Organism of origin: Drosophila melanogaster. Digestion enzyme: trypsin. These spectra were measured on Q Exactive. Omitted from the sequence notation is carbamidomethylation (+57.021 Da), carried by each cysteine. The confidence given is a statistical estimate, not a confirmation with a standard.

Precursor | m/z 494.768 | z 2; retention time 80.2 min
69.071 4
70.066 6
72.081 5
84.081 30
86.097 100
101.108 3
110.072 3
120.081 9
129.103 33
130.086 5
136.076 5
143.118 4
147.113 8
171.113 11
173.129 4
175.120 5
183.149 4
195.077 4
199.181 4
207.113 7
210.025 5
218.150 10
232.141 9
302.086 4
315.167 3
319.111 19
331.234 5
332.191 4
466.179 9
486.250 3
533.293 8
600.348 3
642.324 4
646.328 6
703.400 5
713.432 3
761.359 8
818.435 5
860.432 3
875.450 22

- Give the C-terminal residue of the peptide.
  Lysine, i.e. K.

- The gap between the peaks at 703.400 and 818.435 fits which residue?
  Gap 115.035: aspartate (D), residue mass 115.027.

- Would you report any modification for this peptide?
  No, there is none to report.

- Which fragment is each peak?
  y(1) +K = 147.113, y(2) +A = 218.150, y(3) +L = 331.234, y(5) +SD = 533.293, y(7) +GL = 703.400, y(8) +D = 818.435, y(9) +G = 875.450, b(2) +IG = 171.113, y(1)-H2O = 129.103, y(1)-NH3 = 130.086, a(2) = 143.118, imm K-NH3 = 84.081, imm L/I = 86.097, imm K = 101.108

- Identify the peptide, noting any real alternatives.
  1. IGDGLSDLAK | 0.99